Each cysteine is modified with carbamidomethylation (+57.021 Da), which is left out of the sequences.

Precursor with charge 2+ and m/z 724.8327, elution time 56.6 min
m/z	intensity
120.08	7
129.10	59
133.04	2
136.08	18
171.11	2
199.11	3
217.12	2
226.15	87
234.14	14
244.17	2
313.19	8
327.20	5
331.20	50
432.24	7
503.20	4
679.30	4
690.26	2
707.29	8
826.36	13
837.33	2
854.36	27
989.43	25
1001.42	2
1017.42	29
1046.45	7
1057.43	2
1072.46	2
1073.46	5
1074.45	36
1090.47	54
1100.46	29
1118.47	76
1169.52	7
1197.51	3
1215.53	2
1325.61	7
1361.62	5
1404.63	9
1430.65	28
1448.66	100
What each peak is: 234.14 y2; 331.20 y3; 432.24 y4; 503.20 b4; 707.29 b6; 854.36 b7; 1017.42 b8; 1118.47 b9; 1215.53 b10; 217.12 y2-NH3; 313.19 y3-H2O; 690.26 b6-NH3; 837.33 b7-NH3; 1100.46 b9-H2O; 1197.51 b10-H2O; 1325.61 b11-H2O; 133.04 a1; 679.30 a6; 826.36 a7; 989.43 a8; 1090.47 a9; 1448.66 parent; 327.20 internal TPK; 120.08 imm F; 136.08 imm Y
Top hit: CGERGFFYTPKS
Confidence: confident, 99%
PTMs: only the fixed ones
Molecular formula: C65H93N17O19S
Calculated monoisotopic mass: 1447.6554 Da
Explained intensity: 66%
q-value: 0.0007
Protein: Insulin-1 (Ins1, P01325)
Protein positions: 43-54
Species: Mus musculus
Precursor neutral mass: 1447.651 Da
Residues whose order the peaks leave open: C1-R4, G5-F6, K11-S12

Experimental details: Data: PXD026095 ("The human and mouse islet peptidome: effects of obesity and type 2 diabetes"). The study's record names Homo sapiens and Mus musculus. Measurement was carried out with no protease digestion. Source instrument: Q Exactive.